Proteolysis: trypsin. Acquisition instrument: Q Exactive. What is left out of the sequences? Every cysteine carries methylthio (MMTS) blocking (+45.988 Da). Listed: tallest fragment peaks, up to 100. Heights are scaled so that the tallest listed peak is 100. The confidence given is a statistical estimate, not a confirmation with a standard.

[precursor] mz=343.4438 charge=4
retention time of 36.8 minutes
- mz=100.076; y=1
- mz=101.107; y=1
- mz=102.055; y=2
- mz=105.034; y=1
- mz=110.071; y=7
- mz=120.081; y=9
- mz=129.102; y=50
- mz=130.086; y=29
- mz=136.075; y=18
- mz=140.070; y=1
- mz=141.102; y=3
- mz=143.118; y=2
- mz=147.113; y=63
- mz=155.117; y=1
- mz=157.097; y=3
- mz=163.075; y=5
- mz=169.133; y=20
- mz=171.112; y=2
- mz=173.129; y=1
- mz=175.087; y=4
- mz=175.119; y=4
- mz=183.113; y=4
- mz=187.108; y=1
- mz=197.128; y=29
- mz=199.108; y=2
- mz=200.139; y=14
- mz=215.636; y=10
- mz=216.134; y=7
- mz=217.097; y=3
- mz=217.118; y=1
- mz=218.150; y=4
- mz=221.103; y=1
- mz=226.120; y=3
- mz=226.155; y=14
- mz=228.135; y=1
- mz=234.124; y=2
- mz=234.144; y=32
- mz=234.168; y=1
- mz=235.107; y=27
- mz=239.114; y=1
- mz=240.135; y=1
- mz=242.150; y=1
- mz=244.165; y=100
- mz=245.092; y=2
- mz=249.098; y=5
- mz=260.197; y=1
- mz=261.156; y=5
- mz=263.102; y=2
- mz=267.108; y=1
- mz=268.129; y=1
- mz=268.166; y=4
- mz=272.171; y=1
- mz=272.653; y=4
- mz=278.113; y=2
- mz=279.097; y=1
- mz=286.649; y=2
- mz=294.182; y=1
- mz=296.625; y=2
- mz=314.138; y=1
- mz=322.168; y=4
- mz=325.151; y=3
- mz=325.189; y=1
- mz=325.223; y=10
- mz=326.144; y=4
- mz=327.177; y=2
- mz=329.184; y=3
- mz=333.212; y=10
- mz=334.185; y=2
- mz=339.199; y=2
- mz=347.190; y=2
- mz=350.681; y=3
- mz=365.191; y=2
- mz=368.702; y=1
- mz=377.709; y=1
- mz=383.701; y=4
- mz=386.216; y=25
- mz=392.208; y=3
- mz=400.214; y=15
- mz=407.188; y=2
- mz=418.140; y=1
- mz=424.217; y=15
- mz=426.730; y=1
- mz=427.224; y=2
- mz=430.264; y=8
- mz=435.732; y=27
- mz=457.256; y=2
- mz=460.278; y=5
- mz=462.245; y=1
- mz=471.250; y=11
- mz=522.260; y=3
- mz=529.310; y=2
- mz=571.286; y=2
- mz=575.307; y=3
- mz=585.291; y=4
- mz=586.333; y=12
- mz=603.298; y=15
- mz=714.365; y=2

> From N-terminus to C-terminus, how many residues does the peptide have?
The peptide has 13 residues.

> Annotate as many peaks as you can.
147.11 is y1, 234.14 is y2, 333.21 is y3, 430.26 is y4, 215.64 is y4++, 228.14 is b2, 365.19 is b3, 603.30 is b5, 350.68 is b6++, 234.12 is b6+++, 400.21 is b7++, 435.73 is b8++, 471.25 is b9++, 129.10 is y1-H2O, 130.09 is y1-NH3, 216.13 is y2-H2O, 217.12 is y2-NH3, 242.15 is y5-H2O++, 585.29 is b5-H2O, 426.73 is b8-H2O++, 462.25 is b9-H2O++, 200.14 is a2, 575.31 is a5, 240.14 is internal AAP, 268.17 is internal PVA, 334.19 is internal HPV, 339.20 is internal PVAA, 101.11 is imm(K), 110.07 is imm(H)

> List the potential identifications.
NLHTHPVAAPVSK
Estimated confidence: near certain, 99%

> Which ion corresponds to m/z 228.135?
m/z 228.135 corresponds to b2, i.e. the first 2 residues (NL), charge 1+.

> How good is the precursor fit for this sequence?
Expected m/z 343.4439; deviation -0.4 ppm.

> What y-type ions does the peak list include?
y1, y2, y3 and y4.